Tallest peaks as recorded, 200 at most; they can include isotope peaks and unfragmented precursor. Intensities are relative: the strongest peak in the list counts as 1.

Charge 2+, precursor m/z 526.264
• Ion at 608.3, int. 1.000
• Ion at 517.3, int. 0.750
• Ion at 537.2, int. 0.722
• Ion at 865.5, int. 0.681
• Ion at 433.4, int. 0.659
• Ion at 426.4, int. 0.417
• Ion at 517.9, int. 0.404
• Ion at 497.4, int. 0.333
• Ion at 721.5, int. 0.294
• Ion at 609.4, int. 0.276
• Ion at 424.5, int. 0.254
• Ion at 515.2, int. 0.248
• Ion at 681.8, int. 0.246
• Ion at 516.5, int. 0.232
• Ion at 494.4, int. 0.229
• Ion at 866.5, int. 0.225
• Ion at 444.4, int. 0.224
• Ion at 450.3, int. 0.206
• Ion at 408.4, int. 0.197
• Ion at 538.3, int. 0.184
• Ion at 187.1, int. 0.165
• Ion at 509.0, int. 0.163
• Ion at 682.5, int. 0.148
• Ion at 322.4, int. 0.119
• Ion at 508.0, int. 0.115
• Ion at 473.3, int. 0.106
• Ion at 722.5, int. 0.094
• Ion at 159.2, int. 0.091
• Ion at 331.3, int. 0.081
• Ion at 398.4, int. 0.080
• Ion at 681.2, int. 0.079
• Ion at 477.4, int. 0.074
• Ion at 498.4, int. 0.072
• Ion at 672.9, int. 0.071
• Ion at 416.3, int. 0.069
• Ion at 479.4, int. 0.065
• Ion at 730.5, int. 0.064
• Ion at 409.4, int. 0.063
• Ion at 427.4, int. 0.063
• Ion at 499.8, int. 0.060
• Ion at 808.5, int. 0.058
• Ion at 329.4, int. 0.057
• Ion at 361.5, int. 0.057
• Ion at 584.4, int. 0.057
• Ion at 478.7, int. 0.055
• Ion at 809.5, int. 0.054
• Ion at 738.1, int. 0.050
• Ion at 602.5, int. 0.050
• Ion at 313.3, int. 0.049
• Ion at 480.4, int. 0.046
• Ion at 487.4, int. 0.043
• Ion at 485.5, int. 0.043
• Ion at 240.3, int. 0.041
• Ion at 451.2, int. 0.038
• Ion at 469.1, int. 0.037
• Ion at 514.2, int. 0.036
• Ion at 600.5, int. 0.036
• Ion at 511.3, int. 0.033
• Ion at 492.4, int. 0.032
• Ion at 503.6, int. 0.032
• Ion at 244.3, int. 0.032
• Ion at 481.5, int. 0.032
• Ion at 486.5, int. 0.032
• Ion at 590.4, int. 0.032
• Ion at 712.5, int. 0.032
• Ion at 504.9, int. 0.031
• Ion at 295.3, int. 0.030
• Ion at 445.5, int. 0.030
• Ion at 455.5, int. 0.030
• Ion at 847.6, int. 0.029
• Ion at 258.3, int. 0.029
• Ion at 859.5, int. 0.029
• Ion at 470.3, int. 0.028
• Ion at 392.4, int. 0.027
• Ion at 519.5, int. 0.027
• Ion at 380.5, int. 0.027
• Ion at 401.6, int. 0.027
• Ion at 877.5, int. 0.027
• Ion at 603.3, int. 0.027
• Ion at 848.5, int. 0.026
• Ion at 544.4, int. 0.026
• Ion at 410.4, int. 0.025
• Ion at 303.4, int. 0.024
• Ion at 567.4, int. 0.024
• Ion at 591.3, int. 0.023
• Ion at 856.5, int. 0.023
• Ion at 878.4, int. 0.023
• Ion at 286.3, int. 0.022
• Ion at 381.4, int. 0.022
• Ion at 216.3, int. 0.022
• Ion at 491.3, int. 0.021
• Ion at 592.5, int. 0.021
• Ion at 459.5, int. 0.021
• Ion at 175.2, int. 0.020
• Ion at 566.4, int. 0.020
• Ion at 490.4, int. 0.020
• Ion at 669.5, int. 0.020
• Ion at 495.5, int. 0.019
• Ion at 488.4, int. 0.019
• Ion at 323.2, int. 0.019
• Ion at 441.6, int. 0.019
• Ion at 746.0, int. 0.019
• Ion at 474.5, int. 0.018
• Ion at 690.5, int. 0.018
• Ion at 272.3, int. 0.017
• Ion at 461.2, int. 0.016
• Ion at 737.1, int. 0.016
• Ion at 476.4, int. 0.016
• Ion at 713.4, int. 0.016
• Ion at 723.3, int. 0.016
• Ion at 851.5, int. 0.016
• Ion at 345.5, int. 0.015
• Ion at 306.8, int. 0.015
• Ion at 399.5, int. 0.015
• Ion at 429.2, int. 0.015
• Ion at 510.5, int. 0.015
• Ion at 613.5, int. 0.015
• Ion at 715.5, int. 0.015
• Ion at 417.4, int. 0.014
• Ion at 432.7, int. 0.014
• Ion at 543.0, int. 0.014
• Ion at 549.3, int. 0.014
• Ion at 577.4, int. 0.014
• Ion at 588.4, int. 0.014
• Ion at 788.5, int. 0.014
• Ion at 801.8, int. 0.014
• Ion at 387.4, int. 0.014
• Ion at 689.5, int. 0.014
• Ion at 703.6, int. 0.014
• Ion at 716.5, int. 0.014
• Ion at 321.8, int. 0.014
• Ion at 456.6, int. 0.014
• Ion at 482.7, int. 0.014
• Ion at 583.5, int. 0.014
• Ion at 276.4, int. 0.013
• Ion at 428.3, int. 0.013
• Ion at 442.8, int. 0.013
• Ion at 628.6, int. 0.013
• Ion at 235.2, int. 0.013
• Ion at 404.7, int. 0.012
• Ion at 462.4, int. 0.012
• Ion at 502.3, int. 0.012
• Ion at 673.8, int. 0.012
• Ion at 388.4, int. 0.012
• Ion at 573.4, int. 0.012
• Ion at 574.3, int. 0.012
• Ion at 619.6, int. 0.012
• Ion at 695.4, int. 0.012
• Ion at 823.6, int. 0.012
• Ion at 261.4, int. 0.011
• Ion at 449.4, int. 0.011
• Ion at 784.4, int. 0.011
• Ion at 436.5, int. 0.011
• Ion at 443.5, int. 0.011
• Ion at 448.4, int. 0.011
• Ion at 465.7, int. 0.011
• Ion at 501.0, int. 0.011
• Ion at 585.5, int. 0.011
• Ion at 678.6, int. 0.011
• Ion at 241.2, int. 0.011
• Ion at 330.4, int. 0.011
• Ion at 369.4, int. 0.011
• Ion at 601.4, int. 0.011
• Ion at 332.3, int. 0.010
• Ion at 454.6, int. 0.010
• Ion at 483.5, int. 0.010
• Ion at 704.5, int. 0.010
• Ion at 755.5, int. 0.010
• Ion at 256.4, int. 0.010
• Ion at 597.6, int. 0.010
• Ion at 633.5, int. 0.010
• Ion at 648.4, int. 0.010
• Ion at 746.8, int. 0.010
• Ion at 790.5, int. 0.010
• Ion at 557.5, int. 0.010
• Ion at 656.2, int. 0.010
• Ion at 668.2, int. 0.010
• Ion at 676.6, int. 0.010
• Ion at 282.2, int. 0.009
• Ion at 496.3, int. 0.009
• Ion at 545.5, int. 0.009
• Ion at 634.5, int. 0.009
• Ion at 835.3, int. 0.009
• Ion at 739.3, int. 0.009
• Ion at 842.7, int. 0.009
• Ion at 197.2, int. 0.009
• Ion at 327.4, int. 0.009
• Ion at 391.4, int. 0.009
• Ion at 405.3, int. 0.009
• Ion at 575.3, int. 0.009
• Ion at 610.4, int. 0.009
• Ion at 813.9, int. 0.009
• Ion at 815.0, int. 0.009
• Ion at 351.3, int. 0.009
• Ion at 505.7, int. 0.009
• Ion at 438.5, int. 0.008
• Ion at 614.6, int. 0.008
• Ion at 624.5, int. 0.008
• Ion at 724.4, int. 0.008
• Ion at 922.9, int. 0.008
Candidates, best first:
1) SVGSLASQM(ox)R	confident
Chemical formula: C41H74N14O16S
Calculated mass: 1050.5128 Da
Intensity explained: 61%
Measured neutral mass: 1050.513 Da
Stretches of unproven order: S1-V2
Peak assignments: 175.2 is y1 +R, 322.4 is y2 +M(ox), 450.3 is y3 +Q, 537.2 is y4 +S, 608.3 is y5 +A, 721.5 is y6 +L, 808.5 is y7 +S, 865.5 is y8 +G, 433.4 is y8++, 187.1 is b2 +SV, 244.3 is b3 +G, 331.3 is b4 +S, 444.4 is b5 +L, 515.2 is b6 +A, 602.5 is b7 +S, 730.5 is b8 +Q, 877.5 is b9 +M(ox), 590.4 is y5-H2O, 847.6 is y8-H2O, 424.5 is y8-H2O++, 313.3 is b4-H2O, 426.4 is b5-H2O, 497.4 is b6-H2O, 584.4 is b7-H2O, 712.5 is b8-H2O, 859.5 is b9-H2O, 159.2 is a2, 216.3 is a3, 303.4 is a4, 517.3 is precursor-H2O++, 427.4 is b5-H2O isotope, 445.5 is b5 isotope, 451.2 is y3 isotope, 498.4 is b6-H2O isotope, 538.3 is y4 isotope, 585.5 is b7-H2O isotope, 609.4 is y5 isotope, 713.4 is b8-H2O isotope, 722.5 is y6 isotope, 866.5 is y8 isotope

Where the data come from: Species listed for the study: Bathymodiolus thermophilus and Bathymodiolus azoricus. The sample: material: gill tissue. Digestion protease: trypsin. Expect fragment mass errors of up to 0.5 m/z.